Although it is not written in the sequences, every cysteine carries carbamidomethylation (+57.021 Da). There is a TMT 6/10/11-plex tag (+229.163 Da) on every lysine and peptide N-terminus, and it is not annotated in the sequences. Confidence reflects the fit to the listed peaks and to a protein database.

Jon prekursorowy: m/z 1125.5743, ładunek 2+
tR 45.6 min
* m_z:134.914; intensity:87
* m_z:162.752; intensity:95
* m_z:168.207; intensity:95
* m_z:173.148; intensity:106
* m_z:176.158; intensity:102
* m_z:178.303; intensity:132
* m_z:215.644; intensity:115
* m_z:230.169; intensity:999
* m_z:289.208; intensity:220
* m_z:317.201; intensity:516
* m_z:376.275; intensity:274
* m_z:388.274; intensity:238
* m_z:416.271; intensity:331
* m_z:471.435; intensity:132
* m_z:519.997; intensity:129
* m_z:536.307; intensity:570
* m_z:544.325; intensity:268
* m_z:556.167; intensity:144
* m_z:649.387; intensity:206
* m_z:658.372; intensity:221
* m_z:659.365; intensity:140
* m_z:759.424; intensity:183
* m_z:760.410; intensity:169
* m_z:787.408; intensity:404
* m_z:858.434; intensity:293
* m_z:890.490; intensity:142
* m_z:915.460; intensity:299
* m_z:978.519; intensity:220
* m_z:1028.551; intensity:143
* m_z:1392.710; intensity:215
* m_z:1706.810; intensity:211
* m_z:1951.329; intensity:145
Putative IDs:
#1 SVQNEAGLEDNSQICK: 0.99
PTMs: only the fixed ones
Molecular formula: C87[13C]8H158N24[15N]2O34S
Cleavages seen: 12 of 15
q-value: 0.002
Source protein: Zinc finger protein 292 (Zfp292, Q9Z2U2)
Organism: Mus musculus
Neutral mass: 2249.134 Da
Peak assignments:
* m_z:134.914; intensity:87; id:?
* m_z:162.752; intensity:95; id:?
* m_z:168.207; intensity:95; id:?
* m_z:173.148; intensity:106; id:?
* m_z:176.158; intensity:102; id:?
* m_z:178.303; intensity:132; id:?
* m_z:215.644; intensity:115; id:?
* m_z:230.169; intensity:999; id:whole tag
* m_z:289.208; intensity:220; id:a1
* m_z:317.201; intensity:516; id:b1
* m_z:376.275; intensity:274; id:y1
* m_z:388.274; intensity:238; id:a2
* m_z:416.271; intensity:331; id:b2
* m_z:471.435; intensity:132; id:?
* m_z:519.997; intensity:129; id:?
* m_z:536.307; intensity:570; id:y2
* m_z:544.325; intensity:268; id:b3
* m_z:556.167; intensity:144; id:?
* m_z:649.387; intensity:206; id:y3
* m_z:658.372; intensity:221; id:b4
* m_z:659.365; intensity:140; id:?
* m_z:759.424; intensity:183; id:?
* m_z:760.410; intensity:169; id:y4-NH3
* m_z:787.408; intensity:404; id:b5
* m_z:858.434; intensity:293; id:?
* m_z:890.490; intensity:142; id:?
* m_z:915.460; intensity:299; id:b7
* m_z:978.519; intensity:220; id:y6
* m_z:1028.551; intensity:143; id:b8
* m_z:1392.710; intensity:215; id:y10
* m_z:1706.810; intensity:211; id:y13
* m_z:1951.329; intensity:145; id:?

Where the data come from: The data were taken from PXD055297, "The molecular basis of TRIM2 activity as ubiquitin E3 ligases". The study's record names Homo sapiens and Mus musculus. The study identifies ubiquitination substrates of the E3 ligase TRIM2 with ubiquitin-specific proximity labelling and TMT proteomics in transfected HEK293-T cells, maps TMEM106B ubiquitination sites and interactors, and profiles the full proteome of wild type versus TRIM2/TRIM3 double knockout mouse stem cell-derived neurons. Conditions of this sample: method: TMT isobaric labelling, high pH reversed-phase fractionation, nanoLC-MS/MS DDA; fraction: fraction 7. The sample was digested using trypsin. Fragmentation type: HCD.